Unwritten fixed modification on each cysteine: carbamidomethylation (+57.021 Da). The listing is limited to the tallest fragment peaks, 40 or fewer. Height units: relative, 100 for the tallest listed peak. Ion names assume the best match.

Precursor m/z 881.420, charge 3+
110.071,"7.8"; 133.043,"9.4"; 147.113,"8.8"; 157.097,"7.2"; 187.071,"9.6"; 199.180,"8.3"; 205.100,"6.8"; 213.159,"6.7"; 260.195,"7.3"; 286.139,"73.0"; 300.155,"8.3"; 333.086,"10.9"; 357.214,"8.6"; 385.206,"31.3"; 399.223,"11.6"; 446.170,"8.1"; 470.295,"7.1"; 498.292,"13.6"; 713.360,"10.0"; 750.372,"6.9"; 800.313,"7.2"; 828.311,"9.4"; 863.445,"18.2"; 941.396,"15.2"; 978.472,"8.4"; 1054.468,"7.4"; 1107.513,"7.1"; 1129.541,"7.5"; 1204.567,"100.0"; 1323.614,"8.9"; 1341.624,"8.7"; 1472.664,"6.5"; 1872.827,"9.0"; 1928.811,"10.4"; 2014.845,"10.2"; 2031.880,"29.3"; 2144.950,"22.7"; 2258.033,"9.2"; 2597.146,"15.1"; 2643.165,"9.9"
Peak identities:
147.113: y(1) +K
260.195: y(2) +L
863.445: y(7)
978.472: y(8) +D
1107.513: y(9) +E
1204.567: y(10) +P
1341.624: y(11) +H
1472.664: y(12) +M
2031.880: y(17)
2144.950: y(18) +L
2258.033: y(19) +L
187.071: b(2) +AD
286.139: b(3) +V
385.206: b(4) +V
498.292: b(5) +L
1323.614: y(11)-H2O
2014.845: y(17)-NH3
357.214: a(4)
470.295: a(5)
213.159: internal VL
333.086: internal CGD
446.170: internal LCGD
110.071: immonium H
133.043: immonium C(cam)
Assignment: ADVVLLCGDLNMHPEDLGCCLLK 99%
Elemental formula: C111H184N30O36S4; Intensity explained: 74%; Cleavages seen: 13 of 22; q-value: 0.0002; Neutral mass: 2641.238 Da; Residues whose order the peaks leave open: A1-D2, C7-N11, L17-L21

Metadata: For digestion, trypsin was used. Spectrometer: Orbitrap Fusion Lumos.